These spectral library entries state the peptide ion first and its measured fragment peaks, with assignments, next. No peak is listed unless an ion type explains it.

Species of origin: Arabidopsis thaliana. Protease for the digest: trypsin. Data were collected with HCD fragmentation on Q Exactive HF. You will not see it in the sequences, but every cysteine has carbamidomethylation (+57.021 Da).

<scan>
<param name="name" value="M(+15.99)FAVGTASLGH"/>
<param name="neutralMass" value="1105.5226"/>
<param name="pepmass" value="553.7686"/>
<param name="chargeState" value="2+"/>
<data>
<Peak mz="120.081" intensity="13" assignment="F immonium"/>
<Peak mz="156.076" intensity="98" assignment="y1"/>
<Peak mz="159.076" intensity="5" assignment="internal GT"/>
<Peak mz="195.087" intensity="15" assignment="y2-H2O"/>
<Peak mz="213.098" intensity="100" assignment="y2"/>
<Peak mz="231.112" intensity="36" assignment="b2-CH4SO"/>
<Peak mz="267.115" intensity="87" assignment="a2"/>
<Peak mz="295.110" intensity="89" assignment="b2"/>
<Peak mz="302.149" intensity="45" assignment="b3-CH4SO"/>
<Peak mz="326.181" intensity="23" assignment="y3"/>
<Peak mz="329.180" intensity="5" assignment="internal AVGT"/>
<Peak mz="348.135" intensity="7" assignment="b3-H2O"/>
<Peak mz="366.147" intensity="85" assignment="b3"/>
<Peak mz="413.213" intensity="28" assignment="y4"/>
<Peak mz="484.245" intensity="12" assignment="y5"/>
<Peak mz="585.297" intensity="6" assignment="y6"/>
<Peak mz="624.309" intensity="10" assignment="y7-H2O"/>
<Peak mz="642.318" intensity="26" assignment="y7"/>
<Peak mz="741.381" intensity="12" assignment="y8"/>
<Peak mz="812.421" intensity="8" assignment="y9"/>
</data>
</scan>
P(correct): 99%

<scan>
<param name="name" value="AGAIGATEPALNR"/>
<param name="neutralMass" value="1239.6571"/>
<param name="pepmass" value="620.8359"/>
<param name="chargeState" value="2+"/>
<data>
<Peak mz="129.065" intensity="22" assignment="b2"/>
<Peak mz="169.096" intensity="5" assignment="internal PA"/>
<Peak mz="171.112" intensity="5" assignment="internal IG"/>
<Peak mz="175.118" intensity="13" assignment="y1"/>
<Peak mz="200.102" intensity="57" assignment="b3"/>
<Peak mz="242.149" intensity="10" assignment="internal GAI"/>
<Peak mz="272.133" intensity="5" assignment="y2-NH3"/>
<Peak mz="282.180" intensity="3" assignment="internal PAL"/>
<Peak mz="289.160" intensity="5" assignment="y2"/>
<Peak mz="342.212" intensity="5" assignment="a5"/>
<Peak mz="370.207" intensity="4" assignment="b5"/>
<Peak mz="385.218" intensity="3" assignment="y3-NH3"/>
<Peak mz="396.221" intensity="7" assignment="internal PALN"/>
<Peak mz="402.246" intensity="3" assignment="y3"/>
<Peak mz="473.281" intensity="3" assignment="y4"/>
<Peak mz="553.306" intensity="13" assignment="y5-NH3"/>
<Peak mz="570.334" intensity="80" assignment="y5"/>
<Peak mz="699.374" intensity="14" assignment="y6"/>
<Peak mz="800.422" intensity="34" assignment="y7"/>
<Peak mz="871.458" intensity="21" assignment="y8"/>
<Peak mz="910.472" intensity="9" assignment="y9-H2O"/>
<Peak mz="928.480" intensity="100" assignment="y9"/>
<Peak mz="1041.561" intensity="5" assignment="y10"/>
</data>
</scan>
P(correct): 99%